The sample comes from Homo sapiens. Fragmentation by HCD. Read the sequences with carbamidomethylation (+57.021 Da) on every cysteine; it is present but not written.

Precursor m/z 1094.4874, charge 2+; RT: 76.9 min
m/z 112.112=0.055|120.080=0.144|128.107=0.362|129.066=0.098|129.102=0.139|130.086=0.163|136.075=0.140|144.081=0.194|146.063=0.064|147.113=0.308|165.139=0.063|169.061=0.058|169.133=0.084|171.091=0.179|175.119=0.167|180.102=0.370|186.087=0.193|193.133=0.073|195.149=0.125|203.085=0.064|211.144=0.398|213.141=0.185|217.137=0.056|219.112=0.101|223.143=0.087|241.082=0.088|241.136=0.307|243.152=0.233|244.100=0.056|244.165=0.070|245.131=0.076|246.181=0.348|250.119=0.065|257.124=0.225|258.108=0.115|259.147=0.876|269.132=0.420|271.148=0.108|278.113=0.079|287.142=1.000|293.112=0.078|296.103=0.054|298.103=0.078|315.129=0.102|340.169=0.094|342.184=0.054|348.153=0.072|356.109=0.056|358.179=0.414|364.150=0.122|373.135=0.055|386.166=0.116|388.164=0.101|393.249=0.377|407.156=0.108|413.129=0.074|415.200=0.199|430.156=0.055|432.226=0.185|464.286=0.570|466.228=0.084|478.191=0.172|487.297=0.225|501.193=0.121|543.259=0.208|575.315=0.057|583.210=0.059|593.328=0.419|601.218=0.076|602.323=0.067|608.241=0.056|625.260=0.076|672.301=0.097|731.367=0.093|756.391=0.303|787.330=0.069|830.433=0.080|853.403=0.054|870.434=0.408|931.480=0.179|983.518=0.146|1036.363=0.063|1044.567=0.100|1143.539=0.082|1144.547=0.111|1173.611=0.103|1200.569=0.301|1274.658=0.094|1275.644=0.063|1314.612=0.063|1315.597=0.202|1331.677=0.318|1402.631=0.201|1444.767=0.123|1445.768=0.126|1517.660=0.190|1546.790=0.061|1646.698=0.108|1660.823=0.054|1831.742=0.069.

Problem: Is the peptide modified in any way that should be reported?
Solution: Affirmative: acetylation on the N-terminus.

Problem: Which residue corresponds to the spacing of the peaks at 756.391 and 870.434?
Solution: The interval measures 114.043 and matches asparagine (N), residue mass 114.043.

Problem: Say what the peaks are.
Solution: y1 at 147.113 | y2 at 246.181 | y3 at 393.249 | y4 at 464.286 | y5 at 593.328 | y6 at 756.391 | y7 at 870.434 | y8 at 983.518 | y9 at 1143.539 | y10 at 1200.569 | y11 at 1314.612 | b2 at 287.142 | b3 at 358.179 | b4 at 415.200 | b5 at 543.259 | b6 at 672.301 | b7 at 787.330 | y1-H2O at 129.102 | y1-NH3 at 130.086 | y5-H2O at 575.315 | y7-NH3 at 853.403 | b2-H2O at 269.132 | b3-H2O at 340.169 | a1 at 128.107 | a2 at 259.147 | AG internal at 129.066 | GQ internal at 186.087 | MA internal at 203.085 | AF internal at 219.112 | NY-CO internal at 250.119 | AGQ internal at 257.124 | QE internal at 258.108 | NY internal at 278.113 | YE internal at 293.112 | GQE internal at 315.129 | EAF internal at 348.153 | YEA internal at 364.150 | QED internal at 373.135 | AGQE internal at 386.166 | CIN internal at 388.164 | NYE internal at 407.156 | GQED internal at 430.156 | NYEA internal at 478.191 | imm F at 120.080 | imm Y at 136.075 | y9 isotope at 1144.547

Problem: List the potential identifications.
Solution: [Acetyl]-LMAGQEDSNGCINYEAFVK, probability 0.99

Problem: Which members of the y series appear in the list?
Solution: y1, y2, y3, y4, y5, y6, y7, y8, y9, y10 and y11.

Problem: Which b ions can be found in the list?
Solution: b2, b3, b4, b5, b6 and b7.